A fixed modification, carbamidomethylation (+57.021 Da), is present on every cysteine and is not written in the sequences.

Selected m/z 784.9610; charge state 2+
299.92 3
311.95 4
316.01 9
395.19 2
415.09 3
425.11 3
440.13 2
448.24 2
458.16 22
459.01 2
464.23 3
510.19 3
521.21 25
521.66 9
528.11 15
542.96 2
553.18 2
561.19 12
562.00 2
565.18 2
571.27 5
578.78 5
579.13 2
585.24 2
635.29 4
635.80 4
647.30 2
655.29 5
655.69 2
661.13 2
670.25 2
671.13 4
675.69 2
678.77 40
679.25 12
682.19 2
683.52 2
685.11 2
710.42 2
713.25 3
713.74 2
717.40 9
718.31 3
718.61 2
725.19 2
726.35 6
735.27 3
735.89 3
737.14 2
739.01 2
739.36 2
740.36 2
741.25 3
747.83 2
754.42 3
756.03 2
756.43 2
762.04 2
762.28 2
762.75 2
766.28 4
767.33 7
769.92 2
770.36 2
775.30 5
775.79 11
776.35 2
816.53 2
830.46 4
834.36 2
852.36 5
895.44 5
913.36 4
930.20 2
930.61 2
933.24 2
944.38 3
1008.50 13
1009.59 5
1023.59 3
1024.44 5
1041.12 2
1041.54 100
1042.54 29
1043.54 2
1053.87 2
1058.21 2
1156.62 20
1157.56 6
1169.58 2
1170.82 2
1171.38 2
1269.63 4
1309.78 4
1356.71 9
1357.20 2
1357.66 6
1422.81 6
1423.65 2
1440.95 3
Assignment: VISLDPNIRPGFIK, 99%
Mass error: -0.7 ppm | Matched intensity: 60% | Cleavages seen: 10 of 13 | Observed mass: 1567.907 Da | Stretches of unproven order: V1-I2, P6-N7, G11-F12
Labelled peaks: 1041.54 -> y9; 678.77 -> y12(2+); 1042.54 -> y9+i; 521.21 -> y9(2+); 1156.62 -> y10; 528.11 -> b5; 1008.50 -> b9; 561.19 -> y5; 775.79 -> prec-H2O(2+); 1356.71 -> y12; 717.40 -> y6; 1157.56 -> y10+i; 1422.81 -> b13; 852.36 -> b8; 1024.44 -> y9-NH3; 578.78 -> y10(2+); 1009.59 -> b9+i; 635.29 -> y11(2+); 1269.63 -> y11; 1309.78 -> b12; 830.46 -> y7; 510.19 -> b5-H2O; 718.31 -> y6+i; 464.23 -> y4; 1423.65 -> b13+i; 562.00 -> y5+i; 834.36 -> b8-H2O; 739.36 -> b7; 395.19 -> b4-H2O

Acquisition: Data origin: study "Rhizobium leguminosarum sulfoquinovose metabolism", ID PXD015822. Species: Rhizobium cf. leguminosarum. Conditions of this sample: material: whole cell lysate; treatment: sulfoquinovose. The digestion used trypsin. Acquired on LTQ Orbitrap Elite with CID. The fragment scans are low resolution (about ±0.5 m/z).